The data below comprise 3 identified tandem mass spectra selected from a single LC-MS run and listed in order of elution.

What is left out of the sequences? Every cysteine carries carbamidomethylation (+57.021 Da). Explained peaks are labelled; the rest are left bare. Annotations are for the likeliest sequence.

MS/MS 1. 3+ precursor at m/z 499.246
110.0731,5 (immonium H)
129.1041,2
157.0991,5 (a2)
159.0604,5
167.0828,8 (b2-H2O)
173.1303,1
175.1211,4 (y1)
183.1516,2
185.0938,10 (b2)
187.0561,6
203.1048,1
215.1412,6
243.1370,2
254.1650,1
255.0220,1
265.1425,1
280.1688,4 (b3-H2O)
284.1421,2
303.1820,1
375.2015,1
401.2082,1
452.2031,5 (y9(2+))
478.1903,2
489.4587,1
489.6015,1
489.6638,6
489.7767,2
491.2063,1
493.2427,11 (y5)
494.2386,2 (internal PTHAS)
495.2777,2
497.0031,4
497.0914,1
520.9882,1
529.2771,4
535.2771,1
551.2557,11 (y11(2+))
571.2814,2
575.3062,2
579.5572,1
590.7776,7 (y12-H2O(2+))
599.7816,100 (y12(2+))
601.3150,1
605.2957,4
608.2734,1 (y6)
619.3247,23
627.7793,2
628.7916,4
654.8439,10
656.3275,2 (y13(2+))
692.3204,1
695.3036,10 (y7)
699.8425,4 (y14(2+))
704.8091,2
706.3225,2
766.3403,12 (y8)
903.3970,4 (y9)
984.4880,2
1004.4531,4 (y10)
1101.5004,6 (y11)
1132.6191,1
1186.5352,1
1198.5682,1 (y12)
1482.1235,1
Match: PSLPPTHASDSGSSR
Match probability: 99%
Other possibilities: none
Modifications: none
Cleavages seen: 11 of 14
Residues the ladder does not order: S11-S14

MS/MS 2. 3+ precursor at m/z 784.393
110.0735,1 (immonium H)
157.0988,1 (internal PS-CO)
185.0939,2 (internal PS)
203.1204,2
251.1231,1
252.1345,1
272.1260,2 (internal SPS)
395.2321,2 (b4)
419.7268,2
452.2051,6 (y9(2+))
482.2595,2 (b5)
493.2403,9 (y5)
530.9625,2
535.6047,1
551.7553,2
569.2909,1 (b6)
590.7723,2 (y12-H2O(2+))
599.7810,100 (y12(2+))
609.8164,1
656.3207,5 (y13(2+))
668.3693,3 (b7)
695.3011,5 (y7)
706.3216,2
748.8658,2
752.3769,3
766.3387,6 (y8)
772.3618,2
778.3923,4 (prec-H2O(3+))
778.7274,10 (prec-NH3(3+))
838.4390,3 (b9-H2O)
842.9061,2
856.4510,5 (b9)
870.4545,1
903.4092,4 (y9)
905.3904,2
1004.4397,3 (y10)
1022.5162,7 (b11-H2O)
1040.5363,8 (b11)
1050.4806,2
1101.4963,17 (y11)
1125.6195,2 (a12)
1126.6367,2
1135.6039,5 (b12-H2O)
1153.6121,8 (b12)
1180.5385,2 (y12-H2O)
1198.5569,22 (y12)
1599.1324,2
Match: PPSLSSVTSPSLPPTHASDSGSSR
Match probability: 99%
Other possibilities: none
Modifications: none
Cleavages seen: 13 of 23
Residues the ladder does not order: P1-L4, T8-S9, P10-S11, S18-D19, S20-R24

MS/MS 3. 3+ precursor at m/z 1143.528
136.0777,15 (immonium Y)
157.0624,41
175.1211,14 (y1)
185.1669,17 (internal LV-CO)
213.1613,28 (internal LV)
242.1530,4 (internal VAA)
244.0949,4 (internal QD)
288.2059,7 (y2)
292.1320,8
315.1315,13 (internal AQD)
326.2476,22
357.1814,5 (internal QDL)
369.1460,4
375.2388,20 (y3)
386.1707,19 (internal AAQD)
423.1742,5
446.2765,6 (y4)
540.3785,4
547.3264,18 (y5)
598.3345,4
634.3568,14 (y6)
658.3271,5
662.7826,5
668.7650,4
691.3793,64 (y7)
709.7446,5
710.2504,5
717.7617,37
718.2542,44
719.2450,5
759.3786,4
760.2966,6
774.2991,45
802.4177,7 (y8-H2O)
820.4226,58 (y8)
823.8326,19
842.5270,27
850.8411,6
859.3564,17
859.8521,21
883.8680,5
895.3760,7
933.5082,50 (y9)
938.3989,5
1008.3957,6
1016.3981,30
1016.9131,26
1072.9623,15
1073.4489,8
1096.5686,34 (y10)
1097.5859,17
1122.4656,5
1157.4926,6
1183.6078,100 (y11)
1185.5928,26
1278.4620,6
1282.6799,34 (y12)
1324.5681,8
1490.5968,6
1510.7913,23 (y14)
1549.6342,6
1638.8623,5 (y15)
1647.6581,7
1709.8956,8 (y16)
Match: (ac)-YDVCVCHSEEDLVAAQDLVSYLEGSTASLR
Match probability: 90%
Other possibilities: none
Modifications: acetylation on the N-terminus
Cleavages seen: 15 of 29
Residues the ladder does not order: Y1-A14, D17-L18

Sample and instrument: Species of origin: Homo sapiens. Peptide fragmentation: HCD.